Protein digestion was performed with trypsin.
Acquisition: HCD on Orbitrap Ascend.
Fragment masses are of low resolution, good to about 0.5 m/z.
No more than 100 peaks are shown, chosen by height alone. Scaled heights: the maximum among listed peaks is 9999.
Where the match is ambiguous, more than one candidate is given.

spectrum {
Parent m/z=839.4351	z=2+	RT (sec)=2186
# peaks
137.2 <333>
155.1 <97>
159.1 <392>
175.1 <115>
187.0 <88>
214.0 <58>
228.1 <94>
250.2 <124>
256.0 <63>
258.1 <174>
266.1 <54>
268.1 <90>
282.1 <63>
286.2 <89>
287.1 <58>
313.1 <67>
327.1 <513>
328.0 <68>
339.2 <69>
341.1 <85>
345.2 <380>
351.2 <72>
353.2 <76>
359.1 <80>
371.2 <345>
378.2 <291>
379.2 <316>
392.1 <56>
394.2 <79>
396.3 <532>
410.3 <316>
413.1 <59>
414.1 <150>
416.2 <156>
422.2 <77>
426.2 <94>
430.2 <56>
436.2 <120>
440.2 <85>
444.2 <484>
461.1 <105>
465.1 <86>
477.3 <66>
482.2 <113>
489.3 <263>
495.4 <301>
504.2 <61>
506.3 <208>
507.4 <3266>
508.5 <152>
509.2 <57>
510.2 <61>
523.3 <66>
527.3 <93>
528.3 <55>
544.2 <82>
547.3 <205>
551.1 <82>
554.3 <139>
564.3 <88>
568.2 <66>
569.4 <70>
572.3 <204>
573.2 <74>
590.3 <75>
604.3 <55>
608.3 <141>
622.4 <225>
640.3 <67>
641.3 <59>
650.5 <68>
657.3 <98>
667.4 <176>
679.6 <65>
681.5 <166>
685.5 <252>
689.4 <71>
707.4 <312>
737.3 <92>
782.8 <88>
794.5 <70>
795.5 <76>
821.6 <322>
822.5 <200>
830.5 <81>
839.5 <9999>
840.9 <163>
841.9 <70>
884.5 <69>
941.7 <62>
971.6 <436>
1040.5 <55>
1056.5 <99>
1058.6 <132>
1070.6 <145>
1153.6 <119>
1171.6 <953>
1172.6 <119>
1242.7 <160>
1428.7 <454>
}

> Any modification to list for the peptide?
Yes, it has a heavy SILAC label on K2 and a heavy SILAC label on K16.

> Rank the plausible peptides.
LK[+8.0142]GEATVSFDDPPSAK[+8.0142], confident

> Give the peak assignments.
137.2 y1-H2O
155.1 y1
250.2 b2
313.1 y3
410.3 y4
436.2 b4
507.4 y5 or b5
590.3 b6-H2O
608.3 b6
622.4 y6
689.4 b7-H2O
707.4 b7
737.3 y7
794.5 b8
830.5 parent-H2O^2+
884.5 y8
971.6 y9
1056.5 b10
1070.6 y10
1171.6 y11 or b11
1242.7 y12
1428.7 y14